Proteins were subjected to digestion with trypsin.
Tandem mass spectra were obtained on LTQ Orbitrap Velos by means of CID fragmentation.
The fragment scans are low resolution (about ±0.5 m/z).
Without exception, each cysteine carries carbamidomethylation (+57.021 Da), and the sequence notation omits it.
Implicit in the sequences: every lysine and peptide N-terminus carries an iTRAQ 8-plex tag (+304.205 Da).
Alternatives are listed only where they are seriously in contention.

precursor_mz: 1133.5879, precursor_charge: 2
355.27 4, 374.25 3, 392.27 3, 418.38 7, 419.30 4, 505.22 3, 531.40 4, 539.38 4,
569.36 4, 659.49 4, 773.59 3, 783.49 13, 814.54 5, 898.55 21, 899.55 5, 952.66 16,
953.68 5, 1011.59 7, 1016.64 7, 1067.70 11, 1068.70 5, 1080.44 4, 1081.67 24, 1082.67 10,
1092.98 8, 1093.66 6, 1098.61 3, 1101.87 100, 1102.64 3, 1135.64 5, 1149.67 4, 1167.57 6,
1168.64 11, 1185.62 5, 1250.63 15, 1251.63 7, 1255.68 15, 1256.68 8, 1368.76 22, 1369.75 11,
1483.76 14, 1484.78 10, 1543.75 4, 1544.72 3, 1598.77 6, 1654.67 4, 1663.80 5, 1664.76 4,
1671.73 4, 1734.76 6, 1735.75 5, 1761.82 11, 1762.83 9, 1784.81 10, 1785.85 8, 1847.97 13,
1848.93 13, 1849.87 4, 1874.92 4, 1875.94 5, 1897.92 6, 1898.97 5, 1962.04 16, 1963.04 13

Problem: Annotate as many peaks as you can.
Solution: b1 = 392.27, b2 = 505.22, y5 = 569.36, b4 = 783.49, y8 = 814.54, b5 = 898.55, b5 M+1 = 899.55, b6 = 1011.59, b7-H2O = 1080.44, y11 = 1081.67, y11 M+1 = 1082.67, b7 = 1098.61, b8-H2O = 1167.57, y12 = 1168.64, b8 = 1185.62, y13 = 1255.68, y13 M+1 = 1256.68, y14 = 1368.76, y14 M+1 = 1369.75, y15 = 1483.76, y15 M+1 = 1484.78, y16 = 1598.77, y17 = 1761.82, y17 M+1 = 1762.83, y18 = 1874.92, y18 M+1 = 1875.94

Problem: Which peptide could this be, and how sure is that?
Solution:
1) SIYDDISSPGLGSTPLPSR | 90%

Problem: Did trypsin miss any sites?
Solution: None.